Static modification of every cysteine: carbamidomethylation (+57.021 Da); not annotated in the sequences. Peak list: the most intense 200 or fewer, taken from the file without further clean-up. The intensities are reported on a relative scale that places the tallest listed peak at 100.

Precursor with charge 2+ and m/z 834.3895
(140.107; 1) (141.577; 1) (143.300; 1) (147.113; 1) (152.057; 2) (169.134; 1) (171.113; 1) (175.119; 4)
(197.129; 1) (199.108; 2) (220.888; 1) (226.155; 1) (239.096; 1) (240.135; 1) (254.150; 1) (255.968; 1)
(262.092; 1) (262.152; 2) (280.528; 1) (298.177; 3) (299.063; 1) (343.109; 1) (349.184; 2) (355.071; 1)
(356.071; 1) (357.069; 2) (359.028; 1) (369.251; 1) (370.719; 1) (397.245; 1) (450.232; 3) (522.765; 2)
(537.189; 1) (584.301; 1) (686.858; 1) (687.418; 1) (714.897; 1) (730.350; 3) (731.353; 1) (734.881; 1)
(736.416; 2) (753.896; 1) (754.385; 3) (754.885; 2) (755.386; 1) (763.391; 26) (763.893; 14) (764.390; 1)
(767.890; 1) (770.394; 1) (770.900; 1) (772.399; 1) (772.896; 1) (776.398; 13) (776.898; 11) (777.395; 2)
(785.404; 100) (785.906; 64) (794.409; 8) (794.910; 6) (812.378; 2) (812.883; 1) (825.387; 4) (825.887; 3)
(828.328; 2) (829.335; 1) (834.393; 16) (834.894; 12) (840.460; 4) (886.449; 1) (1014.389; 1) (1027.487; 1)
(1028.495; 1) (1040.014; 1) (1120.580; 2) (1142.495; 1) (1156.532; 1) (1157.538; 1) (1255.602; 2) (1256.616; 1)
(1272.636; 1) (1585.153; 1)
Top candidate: TPVVESARPNS[Phospho]TSSR (fairly high, 95%)
Formula: C64H111N22O28P; Monoisotopic mass: 1666.7676 Da; Precursor error: -1.9 ppm; Explained intensity: 65%; Cleavages seen: 9 of 14; Observed mass: 1666.764 Da; Stretches of unproven order: T1-P2, S6-R8, P9-S11
Ion assignments:
785.404	precursor-H3PO4 2+
785.906	precursor-H3PO4 2+ 13C
834.393	precursor 2+
834.894	precursor 2+ 13C
825.387	precursor-H2O 2+
840.460	b8
175.119	y1
730.350	y7-H3PO4
450.232	y4
298.177	b3
825.887	precursor-H2O 2+ 13C
1120.580	b11-H3PO4
522.765	y10-H3PO4 2+
199.108	b2
262.152	y2
349.184	y3
828.328	y7
397.245	b4
734.881	y14-H3PO4 2+
171.113	a2
731.353	y7-H3PO4 13C
1142.495	y10
1272.636	y12-H3PO4
369.251	a4
829.335	y7 13C
886.449	y8-H3PO4
169.134	internal PV-CO
197.129	internal PV

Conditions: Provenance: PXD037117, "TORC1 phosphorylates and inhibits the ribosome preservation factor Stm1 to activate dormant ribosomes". The study's record names Saccharomyces cerevisiae and Homo sapiens. Sample conditions: extract: phosphopeptides (Fe(III)-IMAC enrichment). Spectra from Orbitrap Fusion Lumos.